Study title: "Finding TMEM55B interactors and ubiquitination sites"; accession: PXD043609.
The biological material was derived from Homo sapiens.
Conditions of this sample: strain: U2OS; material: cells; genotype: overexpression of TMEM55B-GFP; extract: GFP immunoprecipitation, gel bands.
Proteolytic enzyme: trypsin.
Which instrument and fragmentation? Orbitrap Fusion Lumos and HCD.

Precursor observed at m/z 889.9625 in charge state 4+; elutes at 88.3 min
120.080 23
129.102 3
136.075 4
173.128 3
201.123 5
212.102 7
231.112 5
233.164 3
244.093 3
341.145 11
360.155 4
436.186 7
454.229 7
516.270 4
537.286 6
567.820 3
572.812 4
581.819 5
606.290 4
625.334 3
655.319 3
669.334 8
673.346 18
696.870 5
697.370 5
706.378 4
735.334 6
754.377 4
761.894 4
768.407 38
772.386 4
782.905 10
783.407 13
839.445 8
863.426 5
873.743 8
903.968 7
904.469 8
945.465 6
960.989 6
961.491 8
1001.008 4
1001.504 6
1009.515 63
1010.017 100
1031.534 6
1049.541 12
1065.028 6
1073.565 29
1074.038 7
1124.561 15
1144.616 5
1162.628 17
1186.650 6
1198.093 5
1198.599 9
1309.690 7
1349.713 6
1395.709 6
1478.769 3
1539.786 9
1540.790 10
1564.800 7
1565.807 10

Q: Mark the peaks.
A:
mz,ion
120.080,imm. F
129.102,y1-H2O
136.075,imm. Y
173.128,a2
201.123,b2
212.102,internal-PN
244.093,internal-NE
341.145,internal-EPN
436.186,y3
454.229,internal-PNEI
516.270,b10-H2O^2
537.286,y9^2
572.812,b11-H2O^2
581.819,b11^2
606.290,y5
669.334,b6
673.346,y17^3
696.870,b13-H2O^2
697.370,b13-H2O^2 M+1
735.334,y6
768.407,b7
782.905,y13^2
783.407,y13^2 M+1
839.445,y14^2
863.426,y7
903.968,y15^2
904.469,y15^2 M+1
960.989,y16^2
961.491,y16^2 M+1
1001.008,y17-NH3^2
1001.504,y17-NH3^2 M+1
1009.515,y17^2
1010.017,y17^2 M+1
1031.534,b10-H2O
1049.541,b10
1065.028,y18-H2O^2
1073.565,y9
1074.038,y18^2
1124.561,y19^2
1144.616,b11-H2O
1162.628,b11
1186.650,y10
1198.093,y20^2
1198.599,y20^2 M+1
1309.690,b12
1349.713,y11
1539.786,b14
1540.790,b14 M+1
1564.800,y13
1565.807,y13 M+1

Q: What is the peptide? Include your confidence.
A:
1) ISSLMHVPPSLFTEPNEISQYLPIKEAVC[Carbamidomethyl]EK, probability 90%

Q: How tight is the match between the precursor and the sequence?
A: Theoretical m/z 889.9571; mass error +6.1 ppm.

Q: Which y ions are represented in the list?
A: y3, y5, y6, y7, y9, y10, y11, y13, y14, y15, y16, y17, y18, y19 and y20.